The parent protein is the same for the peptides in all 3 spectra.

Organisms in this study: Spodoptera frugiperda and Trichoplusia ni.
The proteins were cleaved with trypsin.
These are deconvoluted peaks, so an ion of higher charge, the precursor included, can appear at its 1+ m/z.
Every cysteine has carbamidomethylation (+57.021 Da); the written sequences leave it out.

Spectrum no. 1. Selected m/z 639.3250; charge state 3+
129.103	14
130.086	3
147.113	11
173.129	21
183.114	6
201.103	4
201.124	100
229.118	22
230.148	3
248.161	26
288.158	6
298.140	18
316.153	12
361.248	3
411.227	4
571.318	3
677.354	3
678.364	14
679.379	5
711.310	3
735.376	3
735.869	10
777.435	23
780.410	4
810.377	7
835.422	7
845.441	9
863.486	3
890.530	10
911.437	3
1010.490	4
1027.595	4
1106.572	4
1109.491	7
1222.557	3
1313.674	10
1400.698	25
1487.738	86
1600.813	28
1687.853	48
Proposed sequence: DLSLSSGDNHLVSETITK [99%]
Labelled peaks: 129.103 = y1-H2O+; 130.086 = y1-NH3+; 147.113 = y1+; 201.124 = a2+; 229.118 = b2+; 230.148 = y2-H2O+; 248.161 = y2+; 288.158 = a3+; 298.140 = b3-H2O+; 316.153 = b3+; 361.248 = y3+; 411.227 = b4-H2O+; 571.318 = y10++; 678.364 = y6+; 735.376 = y14-H2O++; 735.869 = y14-NH3++; 777.435 = y7+; 835.422 = y16-H2O++; 890.530 = y8+; 1027.595 = y9+; 1313.674 = y12+; 1400.698 = y13+; 1487.738 = y14+; 1600.813 = y15+; 1687.853 = y16+

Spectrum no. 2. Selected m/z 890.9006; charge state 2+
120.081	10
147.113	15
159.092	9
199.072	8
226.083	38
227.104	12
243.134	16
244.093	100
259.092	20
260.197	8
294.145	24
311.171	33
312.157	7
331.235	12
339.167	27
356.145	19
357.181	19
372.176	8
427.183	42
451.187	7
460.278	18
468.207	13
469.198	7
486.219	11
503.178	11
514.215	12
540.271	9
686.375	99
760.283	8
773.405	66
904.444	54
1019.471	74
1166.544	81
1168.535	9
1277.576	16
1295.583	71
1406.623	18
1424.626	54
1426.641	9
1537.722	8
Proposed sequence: ENIEEFDMSPEEAIK [99%]
Labelled peaks: 120.081 = F immonium; 147.113 = y1+; 226.083 = b2-H2O+; 227.104 = internal PE; 243.134 = internal IE; 244.093 = b2+; 259.092 = internal EE; 260.197 = y2+; 331.235 = y3+; 339.167 = b3-H2O+; 356.145 = internal PEE; 357.181 = b3+; 372.176 = internal IEE; 427.183 = internal PEEA; 460.278 = y4+; 468.207 = b4-H2O+; 469.198 = b4-NH3+; 486.219 = b4+; 540.271 = internal PEEAI; 686.375 = y6+; 773.405 = y7+; 904.444 = y8+; 1019.471 = y9+; 1166.544 = y10+; 1277.576 = y11-H2O+; 1295.583 = y11+; 1406.623 = y12-H2O+; 1424.626 = y12+; 1537.722 = y13+

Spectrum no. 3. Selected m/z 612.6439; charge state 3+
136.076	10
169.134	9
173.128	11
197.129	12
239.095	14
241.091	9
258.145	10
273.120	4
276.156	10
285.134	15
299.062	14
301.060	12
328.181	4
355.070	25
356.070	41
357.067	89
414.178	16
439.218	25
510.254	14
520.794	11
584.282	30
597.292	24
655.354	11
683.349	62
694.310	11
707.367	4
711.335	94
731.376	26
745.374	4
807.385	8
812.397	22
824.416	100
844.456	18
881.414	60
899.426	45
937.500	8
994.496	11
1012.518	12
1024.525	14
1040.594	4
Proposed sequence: FHELGVESILNSAYEK [99%]
Labelled peaks: 136.076 = Y immonium; 258.145 = y2-H2O+; 273.120 = internal NSA; 276.156 = y2+; 285.134 = b2+; 414.178 = b3+; 439.218 = y3+; 510.254 = y4+; 584.282 = b5+; 597.292 = y5+; 655.354 = a6+; 683.349 = b6+; 694.310 = y6-NH3+; 711.335 = y6+; 807.385 = y7-NH3+; 812.397 = b7+; 824.416 = y7+; 881.414 = b8-H2O+; 899.426 = b8+; 937.500 = y8+; 994.496 = b9-H2O+; 1012.518 = b9+; 1024.525 = y9+

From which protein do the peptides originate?
Armadillo repeat-containing protein 6 homolog isoform X1 (LOC113499232, A0A7E5W454, Trichoplusia ni).

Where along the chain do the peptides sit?
ENIEEFDMSPEEAIK (16-30), DLSLSSGDNHLVSETITK (49-66), FHELGVESILNSAYEK (417-432).

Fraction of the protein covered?
49/489 residues (10%).